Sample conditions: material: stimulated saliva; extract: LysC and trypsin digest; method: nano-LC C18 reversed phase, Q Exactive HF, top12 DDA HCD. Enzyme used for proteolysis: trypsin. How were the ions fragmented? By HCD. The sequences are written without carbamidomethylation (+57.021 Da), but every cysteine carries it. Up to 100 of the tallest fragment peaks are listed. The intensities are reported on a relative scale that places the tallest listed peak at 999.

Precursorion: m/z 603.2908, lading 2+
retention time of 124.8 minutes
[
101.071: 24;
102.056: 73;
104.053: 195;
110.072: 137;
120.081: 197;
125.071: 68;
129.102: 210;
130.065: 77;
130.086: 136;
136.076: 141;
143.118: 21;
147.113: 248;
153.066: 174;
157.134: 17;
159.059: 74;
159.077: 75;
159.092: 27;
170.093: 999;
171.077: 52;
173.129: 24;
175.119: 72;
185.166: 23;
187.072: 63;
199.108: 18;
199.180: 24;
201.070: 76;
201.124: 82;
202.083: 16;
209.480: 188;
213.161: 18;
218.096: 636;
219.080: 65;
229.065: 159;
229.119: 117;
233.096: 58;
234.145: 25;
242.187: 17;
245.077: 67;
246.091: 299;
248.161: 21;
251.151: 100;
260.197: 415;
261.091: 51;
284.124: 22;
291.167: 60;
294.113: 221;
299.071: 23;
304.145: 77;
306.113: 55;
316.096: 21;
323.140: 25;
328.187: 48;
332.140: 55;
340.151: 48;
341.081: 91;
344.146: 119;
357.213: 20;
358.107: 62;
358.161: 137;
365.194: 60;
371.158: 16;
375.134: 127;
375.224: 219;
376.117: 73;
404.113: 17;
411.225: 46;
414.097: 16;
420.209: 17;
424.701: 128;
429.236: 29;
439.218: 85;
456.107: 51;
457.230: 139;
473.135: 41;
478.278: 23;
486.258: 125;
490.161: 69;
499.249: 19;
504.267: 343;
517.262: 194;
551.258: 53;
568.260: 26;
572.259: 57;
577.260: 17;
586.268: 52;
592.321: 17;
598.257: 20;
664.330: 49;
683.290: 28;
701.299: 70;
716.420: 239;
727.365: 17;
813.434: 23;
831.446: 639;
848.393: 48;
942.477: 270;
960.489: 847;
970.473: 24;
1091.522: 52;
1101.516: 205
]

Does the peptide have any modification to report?
Yes, record deamidation on Q3.

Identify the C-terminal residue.
It is lysine (K).

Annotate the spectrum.
147.113 y1+; 260.197 y2+; 375.224 y3+; 504.267 y4+; 716.420 y6+; 831.446 y7+; 960.489 y8+; 1091.522 y9+; 246.091 b2+; 375.134 b3+; 490.161 b4+; 129.102 y1-H2O+; 130.086 y1-NH3+; 242.187 y2-H2O+; 357.213 y3-H2O+; 486.258 y4-H2O+; 813.434 y7-H2O+; 942.477 y8-H2O+; 229.065 b2-NH3+; 358.107 b3-NH3+; 473.135 b4-NH3+; 218.096 a2+; 185.166 internal LV-CO; 201.124 internal DL-CO; 213.161 internal LV; 229.119 internal DL; 233.096 internal MQ(deam)-CO; 245.077 internal Q(deam)D; 261.091 internal MQ(deam); 328.187 internal DLV; 344.146 internal VED; 358.161 internal Q(deam)DL; 376.117 internal MQ(deam)D; 457.230 internal Q(deam)DLV; 102.056 imm E; 104.053 imm M

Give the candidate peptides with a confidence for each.
NMQ(deam)DLVEDLK, probability 0.99

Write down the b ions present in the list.
b2, b3 and b4.

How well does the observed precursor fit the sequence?
The theoretical m/z is 603.2896, which gives an error of +2.1 ppm.

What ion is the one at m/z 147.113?
m/z 147.113 is due to y1+, that is, the last residue (K), charge 1+.

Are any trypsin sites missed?
No missed cleavages.